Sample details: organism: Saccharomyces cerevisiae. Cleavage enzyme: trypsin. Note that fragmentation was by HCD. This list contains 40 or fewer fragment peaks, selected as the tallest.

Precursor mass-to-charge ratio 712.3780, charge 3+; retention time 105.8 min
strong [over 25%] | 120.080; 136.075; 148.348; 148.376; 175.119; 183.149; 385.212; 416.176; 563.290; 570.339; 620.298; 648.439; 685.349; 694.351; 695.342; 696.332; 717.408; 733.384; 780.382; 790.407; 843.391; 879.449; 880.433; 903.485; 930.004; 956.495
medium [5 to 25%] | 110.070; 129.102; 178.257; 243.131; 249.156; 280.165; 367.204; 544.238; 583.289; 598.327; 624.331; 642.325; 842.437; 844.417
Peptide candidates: {"YIPPWTTPYIIGIGGASGSGK": "90%"}
Theoretical neutral mass: 2134.1099 Da
Precursor error: +1.1 ppm
Backbone bonds with an ion: 6 of 20
Measured neutral mass: 2134.112 Da
Order not fixed by the main ion series: Y1-I2, P3-P8, Y9-I10, G14-K21
Annotated peaks: y1-H2O 129.102, immonium Y 136.075, a2 249.156, int. PPWTT 583.289, y8 620.298, y9 733.384, y10 790.407, y11 903.485, y19(2+) 930.004, b8 956.495